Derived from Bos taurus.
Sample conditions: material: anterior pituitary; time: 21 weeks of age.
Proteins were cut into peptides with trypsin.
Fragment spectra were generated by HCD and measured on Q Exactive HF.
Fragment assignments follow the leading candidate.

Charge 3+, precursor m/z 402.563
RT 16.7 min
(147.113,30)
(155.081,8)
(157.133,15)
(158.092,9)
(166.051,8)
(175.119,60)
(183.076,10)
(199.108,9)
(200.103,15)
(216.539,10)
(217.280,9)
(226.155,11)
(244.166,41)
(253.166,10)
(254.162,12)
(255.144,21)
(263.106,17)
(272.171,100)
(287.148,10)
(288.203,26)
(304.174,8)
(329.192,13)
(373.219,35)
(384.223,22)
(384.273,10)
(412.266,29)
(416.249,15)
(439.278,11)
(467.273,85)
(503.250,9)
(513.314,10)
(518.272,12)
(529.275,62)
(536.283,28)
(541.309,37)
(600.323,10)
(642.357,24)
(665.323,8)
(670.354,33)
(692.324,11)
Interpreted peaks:
175.119	y1 +R
272.171	y2 +P
529.275	y5 +GAE
642.357	y6 +L
467.273	b5
158.092	y1-NH3
254.162	y2-H2O
255.144	y2-NH3
439.278	a5
Putative peptide: AARPAPLGAEPR
Certainty: 90%
PTMs: none
Elemental formula: C52H88N18O15
Monoisotopic mass: 1204.6677 Da
Explained intensity: 43%
Backbone bonds with an ion: 5 of 11
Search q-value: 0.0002
Protein match: ENDOD1 protein (ENDOD1, A7YY77)
Stretches of unproven order: A1-A5, G8-E10
Further peaks fit a co-eluting peptide: LRAAEEYTPR/3 at m/z 402.55, with y3 373.219, b4 412.266, y4 536.283, b5 541.309, y5 665.323, b6 670.354